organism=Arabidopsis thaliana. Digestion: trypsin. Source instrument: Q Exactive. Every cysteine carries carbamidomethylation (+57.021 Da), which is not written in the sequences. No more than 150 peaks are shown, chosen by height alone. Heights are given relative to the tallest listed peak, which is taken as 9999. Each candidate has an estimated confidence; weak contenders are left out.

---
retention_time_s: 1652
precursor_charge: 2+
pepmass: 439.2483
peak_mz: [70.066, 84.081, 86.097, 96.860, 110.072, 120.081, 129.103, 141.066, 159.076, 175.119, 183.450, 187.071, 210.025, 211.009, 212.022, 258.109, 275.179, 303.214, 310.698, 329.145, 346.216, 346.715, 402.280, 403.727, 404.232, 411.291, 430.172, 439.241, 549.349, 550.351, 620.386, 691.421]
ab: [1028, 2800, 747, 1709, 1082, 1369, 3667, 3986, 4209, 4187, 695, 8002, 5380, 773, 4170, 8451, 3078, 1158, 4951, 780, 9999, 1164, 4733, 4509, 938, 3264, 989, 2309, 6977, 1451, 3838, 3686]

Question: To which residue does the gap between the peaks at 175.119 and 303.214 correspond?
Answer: Gap of 128.095 observed, consistent with residue mass 128.095 for lysine (K).

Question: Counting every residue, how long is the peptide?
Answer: Residues: 8.

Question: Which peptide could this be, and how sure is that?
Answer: ADAAFVKR (99%)

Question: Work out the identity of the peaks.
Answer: 84.081 (K-NH3 immonium) | 120.081 (F immonium) | 159.076 (a2) | 175.119 (y1) | 187.071 (b2) | 258.109 (b3) | 275.179 (y4++) | 303.214 (y2) | 310.698 (y5++) | 329.145 (b4) | 346.216 (y6++) | 346.715 (y6++ isotope) | 402.280 (y3) | 403.727 (y7++) | 404.232 (y7++ isotope) | 549.349 (y4) | 550.351 (y4 isotope) | 620.386 (y5) | 691.421 (y6)

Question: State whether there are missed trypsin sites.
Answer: 1 altogether: after K7.

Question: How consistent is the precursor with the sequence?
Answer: Error in ppm: +0.3 (calculated m/z 439.2482).